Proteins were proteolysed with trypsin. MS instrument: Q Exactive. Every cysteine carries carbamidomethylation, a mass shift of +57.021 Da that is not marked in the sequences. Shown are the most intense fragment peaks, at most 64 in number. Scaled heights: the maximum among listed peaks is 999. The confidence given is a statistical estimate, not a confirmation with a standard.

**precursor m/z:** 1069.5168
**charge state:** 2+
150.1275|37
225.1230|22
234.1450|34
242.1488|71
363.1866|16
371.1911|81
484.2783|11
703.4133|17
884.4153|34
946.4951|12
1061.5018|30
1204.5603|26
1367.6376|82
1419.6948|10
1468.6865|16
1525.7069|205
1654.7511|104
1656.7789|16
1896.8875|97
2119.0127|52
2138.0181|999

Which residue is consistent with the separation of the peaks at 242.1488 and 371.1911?
Measured gap 129.0423 versus residue mass 129.0426: a match to glutamate (E).

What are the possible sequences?
LQELEGTYEENERALESK
Reliability: 0.99

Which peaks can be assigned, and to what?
[(234.1450, "y2 +SK"), (363.1866, "y3 +E"), (703.4133, "y6 +RAL"), (946.4951, "y8 +NE"), (1204.5603, "y10 +EE"), (1367.6376, "y11 +Y"), (1468.6865, "y12 +T"), (1525.7069, "y13 +G"), (1654.7511, "y14 +E"), (884.4153, "y15^2 +L"), (1896.8875, "y16 +E"), (242.1488, "b2 +LQ"), (371.1911, "b3 +E"), (484.2783, "b4 +L"), (225.1230, "b2-NH3"), (2138.0181, "p")]

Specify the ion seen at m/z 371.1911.
Ion: b3. m/z: 371.1911. Corresponds to the first 3 residues (LQE), charge 1+.

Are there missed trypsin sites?
1 altogether: after R13.

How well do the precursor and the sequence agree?
Expected m/z 1069.5160; deviation +0.7 ppm.